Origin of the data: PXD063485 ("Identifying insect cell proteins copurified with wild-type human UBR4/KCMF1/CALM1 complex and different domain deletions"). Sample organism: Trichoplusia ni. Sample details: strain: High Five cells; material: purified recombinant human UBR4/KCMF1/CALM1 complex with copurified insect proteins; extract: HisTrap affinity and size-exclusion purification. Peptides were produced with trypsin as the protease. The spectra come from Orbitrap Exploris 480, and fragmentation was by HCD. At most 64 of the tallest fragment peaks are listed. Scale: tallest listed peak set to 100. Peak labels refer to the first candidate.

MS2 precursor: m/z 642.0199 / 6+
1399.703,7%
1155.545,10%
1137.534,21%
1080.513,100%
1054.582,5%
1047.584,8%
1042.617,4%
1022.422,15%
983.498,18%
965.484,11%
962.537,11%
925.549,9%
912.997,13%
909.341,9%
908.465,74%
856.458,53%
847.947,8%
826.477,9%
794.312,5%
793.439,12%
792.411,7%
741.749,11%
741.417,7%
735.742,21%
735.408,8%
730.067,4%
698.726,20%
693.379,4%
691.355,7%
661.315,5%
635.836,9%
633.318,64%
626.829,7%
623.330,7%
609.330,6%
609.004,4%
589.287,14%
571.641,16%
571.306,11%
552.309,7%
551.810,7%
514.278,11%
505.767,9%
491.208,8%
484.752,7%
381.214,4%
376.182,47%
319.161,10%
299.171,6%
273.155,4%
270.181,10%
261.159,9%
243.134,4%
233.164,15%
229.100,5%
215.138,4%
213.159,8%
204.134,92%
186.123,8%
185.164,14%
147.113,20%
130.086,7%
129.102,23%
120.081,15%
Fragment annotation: 147.11 (y1), 856.46 (y15²⁺), 571.31 (y15³⁺), 913.00 (y16²⁺), 609.00 (y16³⁺), 1047.58 (y19²⁺), 698.73 (y19³⁺), 741.42 (y20³⁺), 213.16 (b2), 826.48 (b8), 925.55 (b9), 1054.58 (b10), 635.84 (b12²⁺), 1399.70 (b13), 962.54 (b18²⁺), 129.10 (y1-H2O), 130.09 (y1-NH3), 847.95 (y15-NH3²⁺), 626.83 (b12-H2O²⁺), 691.36 (b13-H2O²⁺), 185.16 (a2), 270.18 (int(GLV)), 299.17 (int(IQG)), 571.64 (y15³⁺ 13C), 741.75 (y20³⁺ 13C)
Assignment: VIERIGGTVEDTELIQGLVIPHRASNVNGPHRIEK
Reliability: 90%
PTMs: none | Mass error: -2.8 ppm | Intensity explained: 31% | Bonds covered: 12 of 34 | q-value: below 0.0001 | Measured neutral mass: 3846.076 Da